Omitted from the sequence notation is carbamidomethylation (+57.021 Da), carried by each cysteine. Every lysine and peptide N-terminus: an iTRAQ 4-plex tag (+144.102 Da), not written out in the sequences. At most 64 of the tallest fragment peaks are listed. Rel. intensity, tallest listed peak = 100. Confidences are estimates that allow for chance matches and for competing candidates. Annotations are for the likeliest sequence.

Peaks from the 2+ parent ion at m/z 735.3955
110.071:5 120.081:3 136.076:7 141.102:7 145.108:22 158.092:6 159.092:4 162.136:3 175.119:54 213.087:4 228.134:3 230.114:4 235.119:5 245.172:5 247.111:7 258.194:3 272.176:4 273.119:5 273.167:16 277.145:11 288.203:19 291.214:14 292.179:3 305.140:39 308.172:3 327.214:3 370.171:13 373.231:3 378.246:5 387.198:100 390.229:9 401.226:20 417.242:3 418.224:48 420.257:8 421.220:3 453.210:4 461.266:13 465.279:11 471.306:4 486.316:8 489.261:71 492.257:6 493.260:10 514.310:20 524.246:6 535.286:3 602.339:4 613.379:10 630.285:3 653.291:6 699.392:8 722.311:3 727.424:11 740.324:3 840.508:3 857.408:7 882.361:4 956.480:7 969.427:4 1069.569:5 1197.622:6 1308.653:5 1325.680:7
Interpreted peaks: 175.119 -> y(1), 387.198 -> y(3), 630.285 -> y(6), 857.408 -> y(8), 956.480 -> y(9), 1069.569 -> y(10), 535.286 -> y(10)++, 1197.622 -> y(11), 273.167 -> b(1), 401.226 -> b(2), 514.310 -> b(3), 613.379 -> b(4), 727.424 -> b(5), 840.508 -> b(6), 158.092 -> y(1)-NH3, 273.119 -> y(2)-NH3, 370.171 -> y(3)-NH3, 245.172 -> a(1), 373.231 -> a(2), 486.316 -> a(3), 213.087 -> int DP, 228.134 -> int NI, 145.108 -> intact tag
ID: QQLVNIAGDPDR
Est. probability: 99%
PTMs: only the fixed ones
Matched intensity: 46%
Bond coverage: 8 of 11

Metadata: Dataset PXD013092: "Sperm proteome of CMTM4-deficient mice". The sample originates from Mus musculus. The sample: material: sperm; itraq mix: Cmtm4 knockout and wild type. Cleaved with trypsin. Acquisition was done on Q Exactive.